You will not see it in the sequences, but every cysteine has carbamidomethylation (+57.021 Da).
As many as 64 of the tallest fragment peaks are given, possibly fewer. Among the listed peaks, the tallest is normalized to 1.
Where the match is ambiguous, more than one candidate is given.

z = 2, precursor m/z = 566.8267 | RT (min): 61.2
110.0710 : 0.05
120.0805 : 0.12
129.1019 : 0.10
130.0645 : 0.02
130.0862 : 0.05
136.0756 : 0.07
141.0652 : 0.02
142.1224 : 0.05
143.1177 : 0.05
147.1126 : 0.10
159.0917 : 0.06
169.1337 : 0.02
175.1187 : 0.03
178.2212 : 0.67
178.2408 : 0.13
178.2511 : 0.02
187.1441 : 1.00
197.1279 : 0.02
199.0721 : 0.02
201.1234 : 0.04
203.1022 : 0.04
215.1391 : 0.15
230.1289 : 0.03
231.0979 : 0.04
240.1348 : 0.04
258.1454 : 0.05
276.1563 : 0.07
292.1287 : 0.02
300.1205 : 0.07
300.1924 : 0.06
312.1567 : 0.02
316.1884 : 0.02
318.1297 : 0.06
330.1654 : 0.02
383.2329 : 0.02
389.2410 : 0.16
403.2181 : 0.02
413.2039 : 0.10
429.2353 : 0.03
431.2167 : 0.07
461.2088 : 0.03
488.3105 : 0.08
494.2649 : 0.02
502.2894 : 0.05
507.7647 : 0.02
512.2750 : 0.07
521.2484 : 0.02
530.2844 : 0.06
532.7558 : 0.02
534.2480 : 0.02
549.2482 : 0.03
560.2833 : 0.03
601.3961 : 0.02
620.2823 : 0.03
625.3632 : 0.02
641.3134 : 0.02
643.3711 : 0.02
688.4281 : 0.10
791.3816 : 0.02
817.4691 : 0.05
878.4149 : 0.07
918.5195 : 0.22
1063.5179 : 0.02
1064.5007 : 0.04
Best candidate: TITESLVIEK 99%
Calculated mass: 1131.6387 Da; Precursor mass error: +0.1 ppm; Share of listed intensity explained: 55%; Bonds covered: 8 of 9; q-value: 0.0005; Observed mass: 1131.639 Da; Termini: one end was not made by the enzyme; Order taken from the database: T1-I2
Labelled peaks: 129.1019 (y1-H2O), 130.0862 (y1-NH3), 147.1126 (y1), 187.1441 (a2), 197.1279 (b2-H2O), 201.1234 (internal SL), 203.1022 (internal TE-CO), 215.1391 (b2), 231.0979 (internal TE), 258.1454 (y2-H2O), 276.1563 (y2), 300.1205 (internal TES-H2O), 300.1924 (internal SLV), 312.1567 (internal ESL-H2O), 316.1884 (b3), 318.1297 (internal TES), 330.1654 (internal ESL), 389.2410 (y3), 429.2353 (internal ESLV), 431.2167 (internal ITES), 488.3105 (y4), 601.3961 (y5), 688.4281 (y6), 817.4691 (y7), 918.5195 (y8)

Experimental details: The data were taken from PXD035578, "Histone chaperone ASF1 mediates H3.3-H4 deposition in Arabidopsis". In terms of species, the sample is from Arabidopsis thaliana. Sample details: strain: Col-0; method: IP-MS, 140 min gradient, Orbitrap. Cleaved with trypsin. Fragmented using HCD.